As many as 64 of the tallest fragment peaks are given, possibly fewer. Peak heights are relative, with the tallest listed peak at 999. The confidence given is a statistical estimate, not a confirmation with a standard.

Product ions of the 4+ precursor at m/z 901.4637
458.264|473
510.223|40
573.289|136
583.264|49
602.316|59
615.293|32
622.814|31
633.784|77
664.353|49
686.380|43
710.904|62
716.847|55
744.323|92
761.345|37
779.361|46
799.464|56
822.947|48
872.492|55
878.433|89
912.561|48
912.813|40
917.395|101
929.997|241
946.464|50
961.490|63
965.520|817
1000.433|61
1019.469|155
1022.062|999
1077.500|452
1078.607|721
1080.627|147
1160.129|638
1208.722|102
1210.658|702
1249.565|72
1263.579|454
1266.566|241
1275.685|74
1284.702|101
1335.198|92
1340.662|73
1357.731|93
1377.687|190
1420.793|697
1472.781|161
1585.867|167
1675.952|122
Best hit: QLFENESSTFTYLLADVSHPDKPALLIDPVDK
Match probability: 99%
Modifications: none
Formula: C164H252N38O53
Monoisotopic mass: 3601.8192 Da
Intensity explained: 69%
Bond coverage: 16 of 31
Measured neutral mass: 3601.826 Da
Residues whose order the peaks leave open: Q1-E6, S7-F10, S18-H19, P20-D21, P23-L25, P29-K32
Marked peaks: [(458.264, "y(4)"), (573.289, "y(5)"), (686.380, "y(6)"), (710.904, "y(13) 2+"), (744.323, "b(6)-NH3"), (761.345, "b(6)"), (799.464, "y(7)"), (822.947, "y(15) 2+"), (872.492, "y(16) 2+"), (917.395, "b(8)-H2O"), (929.997, "y(17) 2+"), (965.520, "y(18) 2+"), (1022.062, "y(19) 2+"), (1078.607, "y(20) 2+"), (1080.627, "y(10)"), (1160.129, "y(21) 2+"), (1208.722, "y(11)"), (1210.658, "y(22) 2+"), (1266.566, "b(11)-H2O"), (1275.685, "y(23)-NH3 2+"), (1420.793, "y(13)")]

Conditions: Sample species: Arabidopsis thaliana. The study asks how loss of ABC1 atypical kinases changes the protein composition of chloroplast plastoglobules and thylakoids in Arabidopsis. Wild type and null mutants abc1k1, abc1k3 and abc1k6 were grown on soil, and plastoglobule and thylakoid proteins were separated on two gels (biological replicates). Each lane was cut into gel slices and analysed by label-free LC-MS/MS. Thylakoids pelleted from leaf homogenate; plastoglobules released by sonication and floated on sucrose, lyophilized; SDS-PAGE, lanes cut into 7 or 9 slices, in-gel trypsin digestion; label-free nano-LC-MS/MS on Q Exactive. Recorded for this sample: strain: Col-0; time: 2.5 weeks growth; medium: soil, 16 hour photoperiod. Digested with trypsin. Measured on Q Exactive.